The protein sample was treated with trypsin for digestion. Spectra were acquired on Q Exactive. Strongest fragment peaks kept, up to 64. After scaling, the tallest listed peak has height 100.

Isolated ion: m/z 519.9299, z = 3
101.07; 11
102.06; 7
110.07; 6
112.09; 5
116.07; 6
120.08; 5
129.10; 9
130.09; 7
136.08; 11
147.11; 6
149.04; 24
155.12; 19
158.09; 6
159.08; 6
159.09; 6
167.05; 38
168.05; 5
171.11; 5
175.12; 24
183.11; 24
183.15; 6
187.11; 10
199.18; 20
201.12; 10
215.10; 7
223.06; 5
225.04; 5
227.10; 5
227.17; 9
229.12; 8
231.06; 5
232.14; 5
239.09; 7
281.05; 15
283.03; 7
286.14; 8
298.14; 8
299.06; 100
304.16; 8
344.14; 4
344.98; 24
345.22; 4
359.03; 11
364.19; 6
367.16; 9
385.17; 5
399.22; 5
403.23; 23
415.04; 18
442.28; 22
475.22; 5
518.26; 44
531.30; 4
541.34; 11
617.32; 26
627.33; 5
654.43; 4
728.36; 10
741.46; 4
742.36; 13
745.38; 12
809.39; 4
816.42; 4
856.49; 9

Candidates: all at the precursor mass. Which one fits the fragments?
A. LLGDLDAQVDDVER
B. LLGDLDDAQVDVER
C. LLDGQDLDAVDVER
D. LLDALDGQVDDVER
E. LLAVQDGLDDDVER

Option B.

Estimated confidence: confident, 99%
Fragment matches:
imm(Q) 101.07
imm(E) 102.06
imm(R-NH3) 112.09
y1-NH3 158.09
y1 175.12
a2 199.18
b2 227.17
LGD internal 286.14
y2 304.16
DLD internal 344.14
y6-H2O++ 364.19
b4 399.22
y3 403.23
y4 518.26
y5 617.32
b6 627.33
y6-NH3 728.36
b7 742.36
y6 745.38
y7 816.42